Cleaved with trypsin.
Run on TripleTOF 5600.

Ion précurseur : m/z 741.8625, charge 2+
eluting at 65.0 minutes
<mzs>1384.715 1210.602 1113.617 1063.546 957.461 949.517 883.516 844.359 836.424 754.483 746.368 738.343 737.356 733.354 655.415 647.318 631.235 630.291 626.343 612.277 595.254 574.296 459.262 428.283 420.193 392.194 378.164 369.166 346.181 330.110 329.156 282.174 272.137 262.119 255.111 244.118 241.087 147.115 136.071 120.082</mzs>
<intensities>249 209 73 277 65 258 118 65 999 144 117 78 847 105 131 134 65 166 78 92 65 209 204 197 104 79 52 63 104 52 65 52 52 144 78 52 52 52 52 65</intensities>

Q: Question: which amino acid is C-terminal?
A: Arginine, i.e. R.

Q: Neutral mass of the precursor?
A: Subtract 1.00728 from the m/z and multiply the result by 2: 1481.710 Da.

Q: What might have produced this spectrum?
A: GTNFNIVYDINGR
Probability correct: 90%

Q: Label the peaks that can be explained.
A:
- 836.424: y7+
- 737.356: y6+
- 1063.546: y9+
- 949.517: y8+
- 574.296: y5+
- 1210.602: y10+
- 459.262: y4+
- 630.291: b6-NH3+
- 262.119: NF internal
- 647.318: b6+
- 733.354: precursor-NH3++
- 346.181: y3+
- 420.193: b4+
- 392.194: a4+
- 255.111: b3-H2O+
- 120.082: F immonium
- 329.156: y3-NH3+
- 378.164: VYD internal

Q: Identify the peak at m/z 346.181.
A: The annotation at m/z 346.181 is y3+, which stands for the last 3 residues (NGR), charge 1+.

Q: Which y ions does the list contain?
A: y3, y4, y5, y6, y7, y8, y9 and y10.